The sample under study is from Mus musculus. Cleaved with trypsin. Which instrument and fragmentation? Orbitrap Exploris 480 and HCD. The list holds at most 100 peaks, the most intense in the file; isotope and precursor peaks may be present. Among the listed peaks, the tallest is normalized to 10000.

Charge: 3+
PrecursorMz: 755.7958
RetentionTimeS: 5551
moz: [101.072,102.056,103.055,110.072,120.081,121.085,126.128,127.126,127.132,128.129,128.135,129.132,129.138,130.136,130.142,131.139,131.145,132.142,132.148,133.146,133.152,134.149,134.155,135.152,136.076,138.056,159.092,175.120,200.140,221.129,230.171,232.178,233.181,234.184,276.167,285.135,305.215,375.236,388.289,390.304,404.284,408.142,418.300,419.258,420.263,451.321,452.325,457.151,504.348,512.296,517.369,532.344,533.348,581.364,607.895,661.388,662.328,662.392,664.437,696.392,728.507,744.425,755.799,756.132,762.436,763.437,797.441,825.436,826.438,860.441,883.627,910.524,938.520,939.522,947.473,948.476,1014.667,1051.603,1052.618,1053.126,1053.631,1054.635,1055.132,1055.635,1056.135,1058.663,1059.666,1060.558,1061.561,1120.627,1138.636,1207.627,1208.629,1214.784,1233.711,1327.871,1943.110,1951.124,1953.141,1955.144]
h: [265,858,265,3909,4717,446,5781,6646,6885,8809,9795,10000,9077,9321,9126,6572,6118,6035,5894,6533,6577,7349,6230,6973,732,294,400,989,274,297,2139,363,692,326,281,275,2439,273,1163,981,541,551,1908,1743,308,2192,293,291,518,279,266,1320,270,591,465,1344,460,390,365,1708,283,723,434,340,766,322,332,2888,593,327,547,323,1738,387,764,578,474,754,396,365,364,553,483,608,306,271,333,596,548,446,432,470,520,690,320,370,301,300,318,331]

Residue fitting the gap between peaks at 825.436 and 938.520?
The step is 113.084; leucine or isoleucine (L/I) has residue mass 113.084 and matches it.

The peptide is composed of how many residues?
11 amino acid residues.

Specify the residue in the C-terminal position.
Lysine, written K.

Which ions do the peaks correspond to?
y1 +K(tmtpro) = 451.321; y2 +K(tmtpro) = 883.627; y3 +M = 1014.667; y5 +SL = 1214.784; y5^2+ = 607.895; y6 +I = 1327.871; y6^2+ = 664.437; b1 +(tmtpro)-L = 418.300; b2 +Y = 581.364; b3 +D = 696.392; b4 +E = 825.436; b5 +I = 938.520; b6 +I = 1051.603; b7 +S = 1138.636; b7-H2O = 1120.627; b8-H2O = 1233.711; a1 = 390.304; a4 = 797.441; a5 = 910.524; prec^3+ = 755.799; internal YDE = 408.142; imm. E = 102.056; imm. Y = 136.076; intact tag = 305.215; reporter ion = 126.128; reporter ion = 127.126; reporter ion = 127.132; reporter ion = 128.129; reporter ion = 128.135; reporter ion = 129.132; reporter ion = 129.138; reporter ion = 130.136; reporter ion = 130.142; reporter ion = 131.139; reporter ion = 131.145; reporter ion = 132.142; reporter ion = 132.148; reporter ion = 133.146; reporter ion = 133.152; reporter ion = 134.149; reporter ion = 134.155; reporter ion = 135.152; y1 M+1 = 452.325; prec^3+ M+1 = 756.132; b4 M+1 = 826.438; b5 M+1 = 939.522

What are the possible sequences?
- (tmtpro)-LYDEIISLMK(tmtpro)K(tmtpro), near certain

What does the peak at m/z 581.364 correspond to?
m/z 581.364 is labelled b2, which refers to the first 2 residues (LY), charge 1+.

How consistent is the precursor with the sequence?
Compared with the calculated m/z (755.7951), the error amounts to +0.9 ppm.

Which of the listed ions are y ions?
y1, y2, y3, y5 and y6.

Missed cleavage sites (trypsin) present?
Missed cleavages: 1; C-terminal to K10.